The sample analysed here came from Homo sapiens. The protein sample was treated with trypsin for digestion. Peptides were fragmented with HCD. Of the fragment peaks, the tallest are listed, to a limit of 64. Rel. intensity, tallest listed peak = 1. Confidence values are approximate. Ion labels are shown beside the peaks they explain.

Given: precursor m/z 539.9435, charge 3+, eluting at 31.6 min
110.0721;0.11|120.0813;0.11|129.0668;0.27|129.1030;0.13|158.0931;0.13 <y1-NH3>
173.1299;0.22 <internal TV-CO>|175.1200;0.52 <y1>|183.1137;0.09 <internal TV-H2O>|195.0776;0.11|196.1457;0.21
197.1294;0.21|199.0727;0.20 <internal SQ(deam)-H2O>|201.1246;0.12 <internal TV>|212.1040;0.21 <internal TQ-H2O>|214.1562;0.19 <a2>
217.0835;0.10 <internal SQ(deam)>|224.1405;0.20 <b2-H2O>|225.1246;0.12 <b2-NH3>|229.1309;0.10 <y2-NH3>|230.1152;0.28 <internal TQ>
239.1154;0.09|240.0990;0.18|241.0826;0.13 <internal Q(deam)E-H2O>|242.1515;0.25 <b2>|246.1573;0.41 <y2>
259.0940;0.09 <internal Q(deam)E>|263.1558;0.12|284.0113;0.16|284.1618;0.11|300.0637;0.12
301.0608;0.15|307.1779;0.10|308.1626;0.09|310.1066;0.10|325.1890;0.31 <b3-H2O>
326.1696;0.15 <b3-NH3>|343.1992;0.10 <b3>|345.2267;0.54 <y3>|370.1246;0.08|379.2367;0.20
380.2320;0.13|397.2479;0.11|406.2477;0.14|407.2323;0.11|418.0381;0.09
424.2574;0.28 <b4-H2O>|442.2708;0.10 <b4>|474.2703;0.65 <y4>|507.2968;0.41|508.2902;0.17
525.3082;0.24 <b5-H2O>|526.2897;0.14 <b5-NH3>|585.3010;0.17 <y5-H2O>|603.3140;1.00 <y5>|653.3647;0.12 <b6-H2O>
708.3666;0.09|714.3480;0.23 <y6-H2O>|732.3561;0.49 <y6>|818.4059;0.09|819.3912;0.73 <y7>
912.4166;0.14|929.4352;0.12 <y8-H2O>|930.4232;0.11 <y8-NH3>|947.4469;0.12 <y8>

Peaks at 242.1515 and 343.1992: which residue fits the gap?
Observed 101.0477, residue mass 101.0477, matched to threonine (T).

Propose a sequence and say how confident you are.
QLTVTQQSQ(deam)EEVAR
Assignment confidence: 99%

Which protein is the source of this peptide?
Huntingtin-interacting protein 1-related protein (HIP1R, O75146), residues 474 to 487.

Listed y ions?
y1, y2, y3, y4, y5, y6, y7 and y8.

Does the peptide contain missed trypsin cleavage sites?
No, none.